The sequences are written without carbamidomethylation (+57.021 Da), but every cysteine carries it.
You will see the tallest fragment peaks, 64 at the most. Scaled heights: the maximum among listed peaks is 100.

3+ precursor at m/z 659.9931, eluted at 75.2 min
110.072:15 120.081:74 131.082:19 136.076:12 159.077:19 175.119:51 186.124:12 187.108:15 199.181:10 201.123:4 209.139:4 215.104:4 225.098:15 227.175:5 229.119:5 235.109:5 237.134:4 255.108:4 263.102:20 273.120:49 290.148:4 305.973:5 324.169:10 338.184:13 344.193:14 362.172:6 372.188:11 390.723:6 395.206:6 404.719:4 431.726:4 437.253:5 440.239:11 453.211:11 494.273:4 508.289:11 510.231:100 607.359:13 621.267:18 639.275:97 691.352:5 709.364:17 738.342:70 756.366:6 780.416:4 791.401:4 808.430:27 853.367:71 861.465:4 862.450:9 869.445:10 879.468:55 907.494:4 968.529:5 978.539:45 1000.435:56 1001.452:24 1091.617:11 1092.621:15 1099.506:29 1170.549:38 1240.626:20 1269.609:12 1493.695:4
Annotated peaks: 510.231 (y4) | 639.275 (y5) | 120.081 (immonium F) | 853.367 (y7) | 738.342 (y6) | 1000.435 (y8) | 879.468 (b9) | 175.119 (y1) | 273.120 (b3) | 978.539 (b10) | 1170.549 (y10) | 1099.506 (y9) | 808.430 (b8) | 1240.626 (b12) | 263.102 (FD internal) | 159.077 (b2) | 131.082 (a2) | 621.267 (y5-H2O) | 709.364 (b7) | 110.072 (immonium H) | 187.108 (DV-CO internal) | 225.098 (SH internal) | 344.193 (a4) | 338.184 (LSH internal) | 136.076 (immonium Y) | 1269.609 (y11) | 372.188 (b4) | 440.239 (b9++) | 453.211 (y3) | 324.169 (SHV internal) | 862.450 (b9-NH3) | 362.172 (VFD internal) | 395.206 (SHVA internal) | 437.253 (VLSH internal) | 235.109 (FD-CO internal) | 229.119 (VE internal) | 691.352 (b7-H2O) | 404.719 (b8++) | 201.123 (LS internal) | 209.139 (HV-CO internal) | 431.726 (b9-NH3++) | 215.104 (DV internal) | 791.401 (b8-NH3) | 237.134 (HV internal) | 290.148 (y2) | 1493.695 (y13) | 861.465 (b9-H2O) | 255.108 (b3-H2O)
Assignment: TGNVLSHVAVFDVEGYDR
P(correct): 99%
Theoretical neutral mass: 1976.9592 Da
Precursor error: -0.9 ppm
Matched intensity: 88%
Bond coverage: 15 of 17
From protein: Phosphate butyryltransferase (ptb, Q18CK4)
Species: Clostridioides difficile
Stretches of unproven order: T1-G2, S6-H7

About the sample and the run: Organism of origin: Clostridioides difficile 630. Sample details: strain: 630; material: spores; extract: total spore proteins, urea 8 M. The protein sample was treated with trypsin for digestion. Instrument: Q Exactive HF; fragmentation: HCD.